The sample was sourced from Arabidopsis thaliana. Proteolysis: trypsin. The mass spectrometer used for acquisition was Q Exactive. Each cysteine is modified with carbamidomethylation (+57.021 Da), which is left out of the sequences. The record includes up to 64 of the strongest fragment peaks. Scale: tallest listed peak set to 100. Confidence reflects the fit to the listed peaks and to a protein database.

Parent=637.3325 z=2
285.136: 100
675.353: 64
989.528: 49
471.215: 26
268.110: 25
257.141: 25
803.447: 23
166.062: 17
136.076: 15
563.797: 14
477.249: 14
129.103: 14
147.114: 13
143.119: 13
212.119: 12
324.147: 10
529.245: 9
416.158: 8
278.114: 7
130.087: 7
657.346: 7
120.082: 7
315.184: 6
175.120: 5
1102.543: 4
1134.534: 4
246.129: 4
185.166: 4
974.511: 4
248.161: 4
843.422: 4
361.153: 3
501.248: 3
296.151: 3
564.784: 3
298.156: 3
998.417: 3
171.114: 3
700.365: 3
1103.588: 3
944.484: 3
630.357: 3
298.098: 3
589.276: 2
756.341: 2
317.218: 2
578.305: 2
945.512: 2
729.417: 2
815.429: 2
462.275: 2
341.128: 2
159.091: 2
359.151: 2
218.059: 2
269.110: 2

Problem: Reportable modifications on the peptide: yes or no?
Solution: No.

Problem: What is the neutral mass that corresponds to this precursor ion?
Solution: 1272.650 Da [(m/z − 1.00728) × 2].

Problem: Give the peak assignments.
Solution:
* 147.114 = y1+ +K
* 317.218 = y3+ +GI
* 477.249 = y4+ +C
* 578.305 = y5+ +T
* 675.353 = y6+ +P
* 803.447 = y7+ +K
* 989.528 = y8+ +W
* 563.797 = y9++ +H
* 285.136 = b2+ +FH
* 471.215 = b3+ +W
* 129.103 = y1-H2O+
* 130.087 = y1-NH3+
* 657.346 = y6-H2O+
* 257.141 = a2+
* 143.119 = GI-CO internal
* 171.114 = GI internal
* 218.059 = CG internal
* 296.151 = HW-CO internal
* 315.184 = WK internal
* 324.147 = HW internal
* 529.245 = PTCGI internal
* 120.082 = immonium F
* 159.091 = immonium W

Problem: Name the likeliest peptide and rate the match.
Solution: FHWKPTCGIK
Chance of being right: 99%

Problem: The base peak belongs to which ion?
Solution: Assignment for m/z 285.136: b2+, i.e. the first 2 residues (FH), charge 1+.

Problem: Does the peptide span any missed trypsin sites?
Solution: Missed sites: 0.

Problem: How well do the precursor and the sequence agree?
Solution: The expected m/z is 637.3292, making the error +5.3 ppm.

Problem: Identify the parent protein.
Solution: Catalase-3 (CAT3, Q42547), residues 224 to 233; it is shared, with other genes numbering 5.